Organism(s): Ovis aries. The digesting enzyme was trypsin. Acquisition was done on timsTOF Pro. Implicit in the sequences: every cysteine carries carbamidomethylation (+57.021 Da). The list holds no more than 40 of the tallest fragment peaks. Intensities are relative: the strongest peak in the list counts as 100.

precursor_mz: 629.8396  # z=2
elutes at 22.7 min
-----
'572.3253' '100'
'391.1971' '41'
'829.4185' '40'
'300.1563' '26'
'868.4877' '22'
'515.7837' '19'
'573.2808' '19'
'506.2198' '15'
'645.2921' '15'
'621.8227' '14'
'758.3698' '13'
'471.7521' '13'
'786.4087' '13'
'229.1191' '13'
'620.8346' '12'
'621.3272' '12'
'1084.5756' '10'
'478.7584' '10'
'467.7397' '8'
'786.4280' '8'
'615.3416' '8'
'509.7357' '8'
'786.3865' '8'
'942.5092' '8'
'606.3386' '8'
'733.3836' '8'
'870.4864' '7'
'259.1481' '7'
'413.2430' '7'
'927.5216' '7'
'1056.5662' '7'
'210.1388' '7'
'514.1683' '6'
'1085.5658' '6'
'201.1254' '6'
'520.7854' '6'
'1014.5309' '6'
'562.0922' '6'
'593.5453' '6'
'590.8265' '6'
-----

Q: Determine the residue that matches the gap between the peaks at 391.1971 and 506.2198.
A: The separation is 115.0227, consistent with aspartate (D) at residue mass 115.0269.

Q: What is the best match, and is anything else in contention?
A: DLALAIRDSER
Estimated probability: 99%

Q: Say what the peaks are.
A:
mz,ion
201.13,a2
229.12,b2
300.16,b3
391.20,y3
413.24,b4
471.75,y8-17(2+)
506.22,y4
515.78,y9(2+)
572.33,y10(2+)
620.83,parent-18(2+)
621.33,parent-17(2+)
645.29,y5-17
758.37,y6-17
829.42,y7-17
868.49,b8
942.51,y8-17
1056.57,a10
1084.58,b10

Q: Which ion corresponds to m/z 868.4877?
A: Peak m/z 868.4877 -> b8: the first 8 residues (DLALAIRD), charge 1+.